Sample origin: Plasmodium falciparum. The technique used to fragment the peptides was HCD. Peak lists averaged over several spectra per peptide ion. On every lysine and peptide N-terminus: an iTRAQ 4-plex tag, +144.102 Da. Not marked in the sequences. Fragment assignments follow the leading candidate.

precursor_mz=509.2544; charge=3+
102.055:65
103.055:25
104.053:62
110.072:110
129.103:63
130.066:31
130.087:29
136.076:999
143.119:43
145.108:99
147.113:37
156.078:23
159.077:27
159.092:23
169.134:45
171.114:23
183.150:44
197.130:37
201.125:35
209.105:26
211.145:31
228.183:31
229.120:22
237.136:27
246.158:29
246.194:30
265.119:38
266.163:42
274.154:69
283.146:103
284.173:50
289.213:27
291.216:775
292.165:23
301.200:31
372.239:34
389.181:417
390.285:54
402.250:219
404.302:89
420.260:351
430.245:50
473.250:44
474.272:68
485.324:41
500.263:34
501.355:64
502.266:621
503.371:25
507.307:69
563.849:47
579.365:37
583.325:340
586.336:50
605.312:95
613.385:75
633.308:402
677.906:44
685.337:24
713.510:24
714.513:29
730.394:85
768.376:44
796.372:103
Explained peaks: 102.055 imm(E) | 104.053 imm(M) | 136.076 imm(Y) | 145.108 intact tag | 201.125 int DL-CO | 229.120 int DL | 246.158 a1 | 274.154 b1 | 291.216 y1 | 292.165 y3(2+) | 389.181 b2 | 402.250 y2-H2O | 420.260 y2 | 474.272 a3 | 502.266 b3 | 583.325 y3 | 605.312 a4 | 633.308 b4 | 730.394 y4 | 768.376 a5 | 796.372 b5
Likeliest peptide: EDLMYFYEK
Est. probability: 99%
Modified residues: only the fixed ones
Elemental formula: C66[13C]6H104N12[15N]2O20S
Explained intensity: 73%
Order not fixed by the main ion series: none